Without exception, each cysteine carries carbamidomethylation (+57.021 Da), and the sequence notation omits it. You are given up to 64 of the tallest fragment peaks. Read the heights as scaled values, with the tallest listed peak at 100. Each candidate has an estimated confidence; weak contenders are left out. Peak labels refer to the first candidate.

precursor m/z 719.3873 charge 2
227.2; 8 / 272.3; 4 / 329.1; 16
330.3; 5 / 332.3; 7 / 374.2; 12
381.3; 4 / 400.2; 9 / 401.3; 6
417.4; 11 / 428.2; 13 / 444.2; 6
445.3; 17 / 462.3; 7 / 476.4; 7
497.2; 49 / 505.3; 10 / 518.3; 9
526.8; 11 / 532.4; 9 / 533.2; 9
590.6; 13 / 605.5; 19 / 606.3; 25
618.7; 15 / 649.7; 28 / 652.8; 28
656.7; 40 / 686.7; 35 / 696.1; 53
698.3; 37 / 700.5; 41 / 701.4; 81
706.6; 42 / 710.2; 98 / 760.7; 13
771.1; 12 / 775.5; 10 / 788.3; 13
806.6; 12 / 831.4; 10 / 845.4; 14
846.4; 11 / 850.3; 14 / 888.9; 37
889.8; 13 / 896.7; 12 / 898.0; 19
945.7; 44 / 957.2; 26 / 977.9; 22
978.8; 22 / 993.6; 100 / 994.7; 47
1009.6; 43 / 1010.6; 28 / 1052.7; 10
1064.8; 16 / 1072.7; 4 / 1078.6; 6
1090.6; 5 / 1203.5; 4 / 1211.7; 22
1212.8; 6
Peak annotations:
y8	896.7
y9	993.6
y9++	497.2
y10	1064.8
y11	1211.7
b2	227.2
b3	374.2
b4	445.3
b7	686.7
y4-H2O	476.4
a4	417.4
y5-NH3 or y11++	606.3
parent-H2O++	710.2
y9 isotope	994.7
y11 isotope	1212.8
Ranking: {"ILFAPGSEEAIER[Label:13C(6)]": "50%"}

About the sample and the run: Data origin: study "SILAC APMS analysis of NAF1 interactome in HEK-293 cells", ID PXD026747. Sample source (organism): Homo sapiens. Sample conditions: strain: Flp-In T-REx 293; material: cells; time: 3 h induction. The enzyme used for digestion was trypsin. The experiment used LTQ Orbitrap Elite as its mass spectrometer. Low-resolution MS/MS; allow 0.5 m/z on fragment masses.